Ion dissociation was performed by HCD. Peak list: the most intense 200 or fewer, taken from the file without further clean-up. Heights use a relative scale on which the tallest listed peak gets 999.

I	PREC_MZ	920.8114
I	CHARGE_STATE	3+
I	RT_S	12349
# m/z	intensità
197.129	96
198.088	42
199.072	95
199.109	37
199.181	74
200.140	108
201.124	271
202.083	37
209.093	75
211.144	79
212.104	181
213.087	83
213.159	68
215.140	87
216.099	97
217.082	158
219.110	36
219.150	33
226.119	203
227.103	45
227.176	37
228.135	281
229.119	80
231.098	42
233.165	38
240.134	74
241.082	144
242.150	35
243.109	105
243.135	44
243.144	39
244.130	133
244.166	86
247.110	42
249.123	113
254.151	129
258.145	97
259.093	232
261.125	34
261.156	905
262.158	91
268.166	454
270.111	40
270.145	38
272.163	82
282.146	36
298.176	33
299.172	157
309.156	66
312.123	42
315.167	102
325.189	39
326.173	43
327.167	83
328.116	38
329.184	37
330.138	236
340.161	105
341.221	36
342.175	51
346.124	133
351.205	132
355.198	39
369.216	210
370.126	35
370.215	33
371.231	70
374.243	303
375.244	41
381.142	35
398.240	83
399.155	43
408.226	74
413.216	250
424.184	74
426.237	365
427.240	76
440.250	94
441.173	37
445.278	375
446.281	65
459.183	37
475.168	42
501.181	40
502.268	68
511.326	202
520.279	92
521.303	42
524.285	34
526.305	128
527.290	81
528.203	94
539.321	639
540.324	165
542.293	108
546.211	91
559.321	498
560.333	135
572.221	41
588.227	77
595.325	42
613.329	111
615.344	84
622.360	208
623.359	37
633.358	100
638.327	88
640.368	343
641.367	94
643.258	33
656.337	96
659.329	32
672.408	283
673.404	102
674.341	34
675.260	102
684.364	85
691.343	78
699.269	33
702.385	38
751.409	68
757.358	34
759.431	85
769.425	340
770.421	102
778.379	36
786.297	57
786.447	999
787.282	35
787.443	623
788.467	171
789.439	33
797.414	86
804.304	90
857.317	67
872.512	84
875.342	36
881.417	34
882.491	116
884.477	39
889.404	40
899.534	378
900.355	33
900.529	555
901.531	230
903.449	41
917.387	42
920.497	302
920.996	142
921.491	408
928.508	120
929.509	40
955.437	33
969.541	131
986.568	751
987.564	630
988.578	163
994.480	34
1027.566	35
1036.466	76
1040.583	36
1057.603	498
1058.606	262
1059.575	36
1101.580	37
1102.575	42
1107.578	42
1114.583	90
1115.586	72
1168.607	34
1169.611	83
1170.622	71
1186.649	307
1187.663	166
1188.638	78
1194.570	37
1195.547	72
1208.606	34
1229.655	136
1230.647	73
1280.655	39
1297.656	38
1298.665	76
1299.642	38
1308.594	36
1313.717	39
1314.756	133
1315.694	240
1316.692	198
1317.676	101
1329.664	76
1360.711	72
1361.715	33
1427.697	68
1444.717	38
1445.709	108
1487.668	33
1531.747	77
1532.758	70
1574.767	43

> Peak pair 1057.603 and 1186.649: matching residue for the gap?
The gap equals 129.046 and corresponds to glutamate (E), which has a residue mass of 129.043.

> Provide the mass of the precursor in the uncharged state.
The neutral mass is 2759.412 Da, from (m/z − 1.00728) × 3.

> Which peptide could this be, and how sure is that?
PAVTGITFLSGGQSEEEASINLNAINK
Probability: 0.99

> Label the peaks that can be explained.
197.13,int. IT-H2O
198.09,int. QS-H2O
199.07,int. SE-H2O
200.14,int. IN-CO
201.12,int. VT
202.08,int. SGG
215.14,int. IT
216.10,int. QS
217.08,int. SE
228.14,int. IN
231.10,int. EE-CO
240.13,int. VTG-H2O
241.08,int. EE-H2O
243.11,int. GGQ
243.14,y2-H2O
244.13,y2-NH3
249.12,int. TF
254.15,int. AVT-H2O
258.15,int. VTG
259.09,int. EE
261.16,y2
262.16,y2 iso1
268.17,b3
272.16,int. AVT
299.17,int. LNA
315.17,int. SIN
328.12,int. SEE-H2O
329.18,int. AVTG
341.22,a4
346.12,int. SEE
351.21,b4-H2O
369.22,b4
370.22,b4 iso1
371.23,int. VTGI
374.24,y3
375.24,y3 iso1
398.24,a5
408.23,b5-H2O
413.22,int. NLNA
426.24,b5
427.24,b5 iso1
445.28,y4
446.28,y4 iso1
475.17,int. SEEE
511.33,a6
521.30,b6-H2O
539.32,b6
540.32,b6 iso1
542.29,y5-NH3
559.32,y5
622.36,b7-H2O
623.36,b7-H2O iso1
640.37,b7
641.37,b7 iso1
672.41,y6
769.43,b8-H2O
786.45,y7
787.44,y7 iso1
899.53,y8
900.53,b9
901.53,b9 iso1
969.54,b10-H2O
986.57,y9
987.56,y9 iso1
1040.58,y10-NH3
1057.60,y10
1058.61,y10 iso1
1169.61,y11-NH3
1170.62,y11-NH3 iso1
1186.65,y11
1187.66,y11 iso1
1229.66,b13
1298.67,b14-H2O
1315.69,y12
1316.69,y12 iso1
1444.72,y13
1531.75,y14
1532.76,y14 iso1
1574.77,b16

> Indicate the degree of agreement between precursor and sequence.
Calculated m/z: 920.8065; error: +5.3 ppm.

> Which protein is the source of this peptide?
Fructose-bisphosphate aldolase A (ALDOA, P04075), residues 263 to 289.

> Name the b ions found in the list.
b3, b4, b5, b6, b7, b9, b13 and b16.

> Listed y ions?
y2, y3, y4, y5, y6, y7, y8, y9, y10, y11, y12, y13 and y14.